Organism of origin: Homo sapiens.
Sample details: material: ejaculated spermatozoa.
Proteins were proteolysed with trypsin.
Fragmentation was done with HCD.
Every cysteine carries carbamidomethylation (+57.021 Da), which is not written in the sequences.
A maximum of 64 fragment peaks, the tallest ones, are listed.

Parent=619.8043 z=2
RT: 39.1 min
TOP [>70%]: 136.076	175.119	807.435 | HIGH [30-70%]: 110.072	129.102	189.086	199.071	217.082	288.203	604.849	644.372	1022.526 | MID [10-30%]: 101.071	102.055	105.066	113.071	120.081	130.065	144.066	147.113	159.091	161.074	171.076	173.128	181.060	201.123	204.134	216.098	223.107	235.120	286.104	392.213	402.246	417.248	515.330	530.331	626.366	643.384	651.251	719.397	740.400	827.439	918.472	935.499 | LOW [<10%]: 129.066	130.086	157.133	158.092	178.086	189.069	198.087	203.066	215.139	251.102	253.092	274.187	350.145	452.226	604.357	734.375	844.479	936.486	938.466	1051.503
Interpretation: DTSQYNLEIR
Estimated confidence: secure
Could also be: none
Modified residues: none; Molecular formula: C52H83N15O20; Calculated mass: 1237.5939 Da; Precursor mass error: +0.1 ppm; Matched intensity: 51%; Bond coverage: 8 of 9; Source protein: Coiled-coil domain-containing protein 63 (CCDC63, Q8NA47); Protein positions: 241-250; Order taken from the database: D1-T2
Interpreted peaks:
ion	m/z
y1+ +R	175.119
y2+ +I	288.203
y3+ +E	417.248
y4+ +L	530.331
y5+ +N	644.372
y6+ +Y	807.435
y7+ +Q	935.499
y8+ +S	1022.526
b2+ +DT	217.082
y1-NH3+	158.092
y5-H2O+	626.366
y7-NH3+	918.472
b2-H2O+	199.071
b3-H2O+	286.104
a2+	189.086
int. SQ-H2O	198.087
int. SQ	216.098
imm(Q)	101.071
imm(E)	102.055
imm(Y)	136.076